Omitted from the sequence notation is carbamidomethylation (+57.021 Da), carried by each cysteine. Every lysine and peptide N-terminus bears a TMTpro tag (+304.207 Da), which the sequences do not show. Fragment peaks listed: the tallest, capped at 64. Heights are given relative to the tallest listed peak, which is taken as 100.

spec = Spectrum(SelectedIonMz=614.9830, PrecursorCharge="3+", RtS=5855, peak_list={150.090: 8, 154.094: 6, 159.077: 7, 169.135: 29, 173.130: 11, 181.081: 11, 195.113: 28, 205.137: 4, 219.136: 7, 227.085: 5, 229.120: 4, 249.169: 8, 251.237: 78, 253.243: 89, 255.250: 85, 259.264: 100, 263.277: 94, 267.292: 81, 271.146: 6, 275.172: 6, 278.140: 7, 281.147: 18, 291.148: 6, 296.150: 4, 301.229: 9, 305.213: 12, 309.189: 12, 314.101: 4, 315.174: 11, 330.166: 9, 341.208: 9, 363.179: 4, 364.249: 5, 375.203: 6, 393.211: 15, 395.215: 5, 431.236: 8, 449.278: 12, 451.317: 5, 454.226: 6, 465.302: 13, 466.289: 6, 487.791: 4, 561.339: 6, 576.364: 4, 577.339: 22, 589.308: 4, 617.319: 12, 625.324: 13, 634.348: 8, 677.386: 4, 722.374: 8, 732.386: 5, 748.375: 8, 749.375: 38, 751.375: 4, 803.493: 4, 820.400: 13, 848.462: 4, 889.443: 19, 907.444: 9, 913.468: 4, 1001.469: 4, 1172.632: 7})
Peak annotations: y3 330.166; y6 625.324; y7 722.374; b4 634.348; b5 749.375; b7 907.444; b4-NH3 617.319; a1 364.249; intact tag 305.213
Candidates:
1) SGQGDASLTPPPTPVD - fairly confident, 90%
Mods: only the fixed ones
Monoisotopic mass: 1841.9332 Da
Cleavages seen: 6 of 15
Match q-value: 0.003
Observed mass: 1841.927 Da

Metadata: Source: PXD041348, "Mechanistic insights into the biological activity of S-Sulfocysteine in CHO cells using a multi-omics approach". Sample source (organism): Cricetulus griseus. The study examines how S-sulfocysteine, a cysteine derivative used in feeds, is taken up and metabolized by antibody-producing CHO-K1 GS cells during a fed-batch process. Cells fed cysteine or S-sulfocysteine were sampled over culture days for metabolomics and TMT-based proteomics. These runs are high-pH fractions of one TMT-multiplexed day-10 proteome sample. The sample: run type: fraction series; strain: CHO-K1 GS; material: cells; extract: tryptic peptides, high pH reversed-phase fraction; fraction: fraction 1. Proteins were subjected to digestion with trypsin. Acquired on timsTOF Pro.